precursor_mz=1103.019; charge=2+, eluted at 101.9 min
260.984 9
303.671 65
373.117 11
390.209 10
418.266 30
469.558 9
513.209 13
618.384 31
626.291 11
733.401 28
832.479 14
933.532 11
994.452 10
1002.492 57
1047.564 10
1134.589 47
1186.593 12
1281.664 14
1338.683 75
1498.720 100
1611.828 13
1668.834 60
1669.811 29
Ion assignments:
ion	m/z
b4-NH3	373.117
y4	418.266
y6	618.384
y7	733.401
y8	832.479
y9	933.532
y10	1047.564
y11	1134.589
y12	1281.664
y13	1338.683
y14	1498.720
y15	1611.828
y16	1668.834
Match: ANM[+15.9949]GFGIC[+57.0215]GFSNTVDSLSAIK - secure, 99%
Formula: C94H149N25O32S2; Share of listed intensity explained: 67%; Cleavages seen: 12 of 20; Species: Streptococcus mutans

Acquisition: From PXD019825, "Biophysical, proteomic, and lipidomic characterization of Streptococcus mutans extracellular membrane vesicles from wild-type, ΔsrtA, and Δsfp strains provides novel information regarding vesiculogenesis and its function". Sample species: Streptococcus mutans serotype C. Sample details: material: cytoplasmic membrane; medium: Terleckyj defined medium; genotype: wild type. The peptides come from proteins digested with trypsin. Spectra from Q Exactive HF.